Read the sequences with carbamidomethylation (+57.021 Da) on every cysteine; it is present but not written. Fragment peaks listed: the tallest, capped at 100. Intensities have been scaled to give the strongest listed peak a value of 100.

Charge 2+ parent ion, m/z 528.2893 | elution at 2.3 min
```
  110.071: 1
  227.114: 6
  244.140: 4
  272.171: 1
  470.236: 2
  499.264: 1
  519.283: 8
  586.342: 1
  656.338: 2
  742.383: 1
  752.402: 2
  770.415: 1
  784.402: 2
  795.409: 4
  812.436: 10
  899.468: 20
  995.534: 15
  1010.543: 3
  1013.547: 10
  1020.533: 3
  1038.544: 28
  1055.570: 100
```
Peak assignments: y2+ 272.171, precursor-H2O++ 519.283, y7-H2O+ 752.402, y7+ 770.415, b7+ 784.402, y8+ 899.468, precursor+ 1055.570
Assignment: REAARAEPR (prob. 85%); alternatively SRPETGRPR (prob. 10%)
The fragments do not clearly separate these candidates.
PTMs: none | Elemental formula: C42H74N18O14 | Mass error: +0.8 ppm | Share of listed intensity explained: 60% | Neutral mass: 1054.564 Da

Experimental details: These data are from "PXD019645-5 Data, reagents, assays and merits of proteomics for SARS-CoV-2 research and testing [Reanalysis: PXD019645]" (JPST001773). The proteins had been digested by trypsin. The instrument was Orbitrap Fusion Lumos.